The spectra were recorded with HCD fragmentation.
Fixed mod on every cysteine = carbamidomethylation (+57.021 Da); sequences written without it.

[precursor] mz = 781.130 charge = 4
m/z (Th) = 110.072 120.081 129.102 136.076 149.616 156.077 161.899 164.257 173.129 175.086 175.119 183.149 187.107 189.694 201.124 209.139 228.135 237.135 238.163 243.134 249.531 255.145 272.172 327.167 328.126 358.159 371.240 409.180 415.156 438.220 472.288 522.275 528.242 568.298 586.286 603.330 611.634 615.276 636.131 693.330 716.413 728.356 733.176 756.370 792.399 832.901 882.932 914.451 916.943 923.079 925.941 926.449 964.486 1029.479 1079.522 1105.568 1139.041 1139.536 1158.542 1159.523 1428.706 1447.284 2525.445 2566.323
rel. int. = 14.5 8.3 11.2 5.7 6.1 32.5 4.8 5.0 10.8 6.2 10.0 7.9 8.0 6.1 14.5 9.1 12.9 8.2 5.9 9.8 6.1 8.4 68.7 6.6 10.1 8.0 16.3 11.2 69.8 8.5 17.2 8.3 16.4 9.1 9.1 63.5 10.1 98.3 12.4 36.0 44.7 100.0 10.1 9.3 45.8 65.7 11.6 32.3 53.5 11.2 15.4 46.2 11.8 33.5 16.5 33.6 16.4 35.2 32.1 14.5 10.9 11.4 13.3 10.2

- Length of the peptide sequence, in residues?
  It has 31 residues.

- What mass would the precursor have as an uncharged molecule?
  M = (m/z − 1.00728) × 4 = 3120.491 Da.

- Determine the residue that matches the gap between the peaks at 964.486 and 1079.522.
  gap=115.036; residue=aspartate (D); residue mass=115.027

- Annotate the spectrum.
  imm(H) at 110.072 | y1 at 156.077 | internal VT-28 at 173.129 | internal VS at 187.107 | internal VT at 201.124 | a2 at 209.139 | internal GVA at 228.135 | b2 at 237.135 | internal IE at 243.134 | y3 at 328.126 | internal IED at 358.159 | b4 at 409.180 | y4 at 415.156 | b9-18^2 at 438.220 | b5 at 522.275 | y5 at 528.242 | y6 at 615.276 | b7 at 693.330 | y7 at 728.356 | b8 at 792.399 | b17^2 at 832.901 | y9 at 914.451 | b19-18^2 at 916.943 | b19^2 at 925.941 | b10 at 964.486 | y10 at 1029.479 | b11 at 1079.522 | b23-18^2 at 1139.041 | b23-17^2 at 1139.536 | y11 at 1158.542

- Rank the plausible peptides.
  HVGDLGNVTADKDGVADVSIEDSVISLSGDH
Certainty: high

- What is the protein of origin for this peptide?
  Superoxide dismutase [Cu-Zn] (SOD1, P00441), residues 81 to 111.

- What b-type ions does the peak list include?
  b2, b4, b5, b7, b8, b10, b11, b17 and b19.